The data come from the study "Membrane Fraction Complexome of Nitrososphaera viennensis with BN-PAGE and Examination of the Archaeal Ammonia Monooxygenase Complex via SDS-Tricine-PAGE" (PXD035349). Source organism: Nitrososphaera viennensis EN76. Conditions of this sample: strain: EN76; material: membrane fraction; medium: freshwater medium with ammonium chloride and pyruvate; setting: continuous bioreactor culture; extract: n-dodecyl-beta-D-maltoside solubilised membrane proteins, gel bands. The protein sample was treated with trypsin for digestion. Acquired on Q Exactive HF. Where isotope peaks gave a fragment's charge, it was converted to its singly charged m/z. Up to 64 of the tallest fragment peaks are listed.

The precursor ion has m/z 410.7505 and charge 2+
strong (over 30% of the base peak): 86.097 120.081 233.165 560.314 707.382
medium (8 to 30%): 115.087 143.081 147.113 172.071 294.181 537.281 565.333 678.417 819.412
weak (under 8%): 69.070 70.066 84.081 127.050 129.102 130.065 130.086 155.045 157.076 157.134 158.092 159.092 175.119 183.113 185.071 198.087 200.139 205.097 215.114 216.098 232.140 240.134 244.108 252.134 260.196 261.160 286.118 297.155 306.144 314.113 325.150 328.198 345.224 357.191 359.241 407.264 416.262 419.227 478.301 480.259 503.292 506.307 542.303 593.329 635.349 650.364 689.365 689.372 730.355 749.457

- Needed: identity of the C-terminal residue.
  Lysine, K.

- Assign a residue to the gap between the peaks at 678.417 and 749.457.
  Gap 71.040: alanine (A), residue mass 71.037.

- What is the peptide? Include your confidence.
  AALSAFLK, high, 99%

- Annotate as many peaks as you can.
  84.08 [K-NH3 immonium], 86.10 [L/I immonium], 115.09 [a2], 120.08 [F immonium], 129.10 [y1-H2O], 130.09 [y1-NH3], 143.08 [b2], 147.11 [y1], 260.20 [y2], 306.14 [int(SAF)], 407.26 [y3], 419.23 [int(LSAF)], 478.30 [y4], 565.33 [y5], 678.42 [y6], 749.46 [y7]

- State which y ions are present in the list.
  y1, y2, y3, y4, y5, y6 and y7.